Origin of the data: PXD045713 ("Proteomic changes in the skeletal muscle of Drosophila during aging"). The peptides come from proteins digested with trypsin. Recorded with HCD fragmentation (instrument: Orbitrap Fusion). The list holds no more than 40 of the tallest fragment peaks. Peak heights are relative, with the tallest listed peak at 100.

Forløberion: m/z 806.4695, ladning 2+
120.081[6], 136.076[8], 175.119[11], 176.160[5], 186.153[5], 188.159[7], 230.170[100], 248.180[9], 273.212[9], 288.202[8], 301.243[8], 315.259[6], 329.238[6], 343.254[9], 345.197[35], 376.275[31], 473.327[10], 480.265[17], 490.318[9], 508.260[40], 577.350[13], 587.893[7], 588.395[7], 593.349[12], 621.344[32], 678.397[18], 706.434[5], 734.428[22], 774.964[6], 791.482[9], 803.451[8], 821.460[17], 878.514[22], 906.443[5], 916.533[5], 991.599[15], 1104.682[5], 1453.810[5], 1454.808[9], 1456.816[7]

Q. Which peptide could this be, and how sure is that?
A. [TMT6plex]-DYILSLTSNK[TMT6plex], probability 99%

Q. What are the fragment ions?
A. {"imm Y": 136.076, "intact tag": 230.170, "b1+": 345.197, "y1+": 376.275, "a2+": 480.265, "y2+": 490.318, "b2+": 508.260, "y3+": 577.350, "a3+": 593.349, "b3+": 621.344, "y4+": 678.397, "a4+": 706.434, "b4+": 734.428, "y5+": 791.482, "b5-H2O+": 803.451, "b5+": 821.460, "y6+": 878.514, "b6-H2O+": 916.533, "y7+": 991.599, "y8+": 1104.682}

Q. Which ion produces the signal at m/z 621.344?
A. The ion observed at m/z 621.344 is b3+. It represents the first 3 residues (DYI), charge 1+.

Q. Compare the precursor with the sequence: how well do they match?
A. The m/z calculates to 806.4715, so the error is -2.5 ppm.

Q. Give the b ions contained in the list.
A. b1, b2, b3, b4 and b5.